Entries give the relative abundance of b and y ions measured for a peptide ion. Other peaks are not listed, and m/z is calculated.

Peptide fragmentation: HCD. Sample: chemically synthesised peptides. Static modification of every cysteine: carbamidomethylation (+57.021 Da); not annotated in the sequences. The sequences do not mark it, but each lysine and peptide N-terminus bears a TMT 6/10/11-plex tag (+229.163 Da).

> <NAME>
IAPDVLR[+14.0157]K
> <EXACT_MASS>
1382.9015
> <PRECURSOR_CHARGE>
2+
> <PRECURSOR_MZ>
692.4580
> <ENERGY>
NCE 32
idx|m/z|Intensity|label
1|343.254|100|b1
2|376.276|46|y1
3|379.776|44|y4 2+
4|414.291|95|b2
5|485.816|12|y6 2+
6|504.824|14|b7 2+
7|511.344|3|b3
8|521.335|15|y7 2+
9|626.371|67|b4
10|659.477|4|y3
11|725.440|8|b5
12|758.545|57|y4
13|838.524|6|b6
14|970.625|72|y6
15|1008.640|8|b7
16|1041.662|77|y7

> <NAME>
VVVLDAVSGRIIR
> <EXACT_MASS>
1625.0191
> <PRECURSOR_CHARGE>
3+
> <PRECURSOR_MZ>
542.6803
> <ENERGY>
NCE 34
idx|m/z|Intensity|label
1|175.119|19|y1
2|288.203|1|y2
3|307.708|1|y5 2+
4|329.239|8|b1
5|351.224|2|y6 2+
6|400.759|1|y7 2+
7|401.287|2|y3
8|428.307|8|b2
9|436.277|100|y8 2+
10|493.791|2|y9 2+
11|527.375|15|b3
12|550.333|2|y10 2+
13|599.867|4|y11 2+
14|613.377|4|b10 2+
15|640.460|4|b4
16|649.401|11|y12 2+
17|669.919|4|b11 2+
18|701.442|2|y6
19|726.461|11|b12 2+
20|755.486|30|b5
21|826.524|7|b6

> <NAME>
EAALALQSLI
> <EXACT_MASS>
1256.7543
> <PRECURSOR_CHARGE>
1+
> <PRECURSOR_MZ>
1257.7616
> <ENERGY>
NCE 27
idx|m/z|Intensity|label
1|359.213|13|b1
2|430.250|15|b2
3|460.277|2|y4
4|501.287|32|b3
5|573.361|1|y5
6|614.371|65|b4
7|685.408|99|b5
8|757.482|1|y7
9|798.492|100|b6
10|899.556|1|y9
11|926.551|96|b7
12|1013.583|63|b8
13|1126.667|50|b9

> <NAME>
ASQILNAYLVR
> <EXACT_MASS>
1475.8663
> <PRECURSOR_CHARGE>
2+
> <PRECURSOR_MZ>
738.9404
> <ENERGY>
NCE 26
idx|m/z|Intensity|label
1|175.119|100|y1
2|301.207|75|b1
3|388.239|25|b2
4|516.298|25|b3
5|629.382|38|b4
6|735.415|12|y6
7|742.466|25|b5
8|848.499|25|y7
9|856.509|12|b6
10|927.546|25|b7
11|961.583|25|y8
12|1090.609|25|b8
13|1176.674|50|y10
14|1203.693|25|b9
15|1302.762|38|b10

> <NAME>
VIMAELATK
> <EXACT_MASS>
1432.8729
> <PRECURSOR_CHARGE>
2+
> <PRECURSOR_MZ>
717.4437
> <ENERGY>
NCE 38
idx|m/z|Intensity|label
1|329.239|100|b1
2|376.276|37|y1
3|442.323|66|b2
4|477.323|38|y2
5|548.361|40|y3
6|573.363|39|b3
7|644.400|26|b4
8|661.445|27|y4
9|773.443|51|b5
10|790.487|17|y5
11|861.524|25|y6
12|886.527|26|b6
13|957.564|18|b7
14|992.565|28|y7
15|1058.612|5|b8
16|1105.649|31|y8

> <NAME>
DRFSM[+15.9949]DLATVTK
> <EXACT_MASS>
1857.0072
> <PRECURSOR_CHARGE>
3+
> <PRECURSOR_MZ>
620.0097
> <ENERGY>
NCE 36
idx|m/z|Intensity|label
1|251.153|8|b2 2+
2|288.700|2|y3 2+
3|324.687|1|b3 2+
4|345.197|6|b1
5|368.203|4|b4 2+
6|376.276|36|y1
7|441.721|2|b5 2+
8|477.323|100|y2
9|499.234|61|b6 2+
10|555.776|16|b7 2+
11|576.392|43|y3
12|591.295|16|b8 2+
13|641.819|12|b9 2+
14|677.440|52|y4
15|691.353|5|b10 2+
16|748.477|34|y5
17|757.416|1|y11 2+
18|861.561|34|y6
19|976.588|4|y7
20|997.461|5|b6
21|1110.545|2|b7
22|1181.582|4|b8
23|1282.630|2|b9
24|1482.746|1|b11

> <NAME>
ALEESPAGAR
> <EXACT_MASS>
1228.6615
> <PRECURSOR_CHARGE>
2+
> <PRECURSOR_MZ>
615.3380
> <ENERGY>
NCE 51
idx|m/z|Intensity|label
1|175.119|100|y1
2|246.156|10|y2
3|301.207|92|b1
4|303.178|10|y3
5|374.215|5|y4
6|414.291|56|b2
7|471.267|26|y5
8|543.334|78|b3
9|558.299|31|y6
10|672.377|65|b4
11|687.342|12|y7
12|759.409|32|b5
13|816.385|5|y8
14|856.461|1|b6
15|927.498|1|b7
16|929.469|3|y9

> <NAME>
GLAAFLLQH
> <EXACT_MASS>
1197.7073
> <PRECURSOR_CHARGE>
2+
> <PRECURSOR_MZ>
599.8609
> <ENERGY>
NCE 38
idx|m/z|Intensity|label
1|156.077|100|y1
2|284.135|4|y2
3|287.192|5|b1
4|397.219|4|y3
5|400.276|11|b2
6|471.313|17|b3
7|542.350|43|b4
8|689.418|52|b5
9|802.502|27|b6
10|915.586|5|b7
11|1043.645|1|b8

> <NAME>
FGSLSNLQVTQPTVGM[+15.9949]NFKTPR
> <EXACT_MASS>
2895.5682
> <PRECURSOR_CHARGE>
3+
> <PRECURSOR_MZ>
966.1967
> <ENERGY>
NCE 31
idx|m/z|Intensity|label
1|272.172|40|y2
2|634.376|40|b4
3|721.408|20|b5
4|746.911|40|y11 2+
5|835.451|100|b6
6|948.535|60|b7
7|1076.594|60|b8
8|1175.662|40|b9
9|1195.646|20|y8
10|1276.710|20|b10
11|1313.209|20|b20 2+
12|1404.768|40|b11
13|1492.814|40|y11

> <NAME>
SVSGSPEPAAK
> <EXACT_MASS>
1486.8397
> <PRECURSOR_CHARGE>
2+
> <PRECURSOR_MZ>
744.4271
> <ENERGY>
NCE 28
idx|m/z|Intensity|label
1|317.202|36|b1
2|376.276|34|y1
3|416.271|40|b2
4|447.313|20|y2
5|503.303|24|b3
6|560.324|21|b4
7|615.403|100|y4
8|647.356|86|b5
9|841.498|78|y6
10|873.452|74|b7
11|928.530|12|y7
12|985.552|22|y8
13|1041.541|10|b9
14|1072.584|36|y9
15|1112.578|14|b10
16|1171.652|19|y10

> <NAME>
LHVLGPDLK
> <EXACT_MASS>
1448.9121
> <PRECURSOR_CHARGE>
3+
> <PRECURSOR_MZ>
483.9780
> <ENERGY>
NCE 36
idx|m/z|Intensity|label
1|240.660|20|b2 2+
2|290.194|10|b3 2+
3|343.254|20|b1
4|346.736|1|b4 2+
5|351.223|13|y4 2+
6|375.247|2|b5 2+
7|376.276|33|y1
8|379.734|2|y5 2+
9|480.313|100|b2
10|489.360|37|y2
11|579.382|31|b3
12|604.387|28|y3
13|692.466|8|b4
14|701.440|14|y4
15|749.487|5|b5
16|758.461|28|y5
17|871.545|4|y6

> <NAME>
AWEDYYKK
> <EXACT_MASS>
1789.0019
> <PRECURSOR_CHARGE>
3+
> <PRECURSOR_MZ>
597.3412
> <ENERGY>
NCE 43
idx|m/z|Intensity|label
1|301.207|100|b1
2|367.270|7|y2 2+
3|376.276|73|y1
4|448.802|8|y3 2+
5|487.287|28|b2
6|530.334|50|y4 2+
7|587.847|11|y5 2+
8|616.329|25|b3
9|652.369|14|y6 2+
10|707.874|4|b7 2+
11|731.356|99|b4
12|733.534|10|y2
13|745.408|15|y7 2+
14|894.419|25|b5
15|896.597|8|y3
16|1057.483|11|b6
17|1059.660|4|y4
18|1174.687|4|y5

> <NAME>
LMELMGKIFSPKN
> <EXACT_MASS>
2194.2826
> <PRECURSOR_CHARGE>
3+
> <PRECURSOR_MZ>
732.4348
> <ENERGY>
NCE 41
idx|m/z|Intensity|label
1|343.254|98|b1
2|474.295|34|b2
3|587.371|100|y3
4|603.337|93|b3
5|631.374|48|b7 2+
6|674.403|77|y4
7|674.921|33|y8 2+
8|687.916|40|b8 2+
9|716.421|59|b4
10|761.451|25|b9 2+
11|796.984|14|y10 2+
12|804.966|33|b10 2+
13|821.472|49|y5
14|847.462|31|b5
15|861.505|13|y11 2+
16|927.025|17|y12 2+
17|934.556|17|y6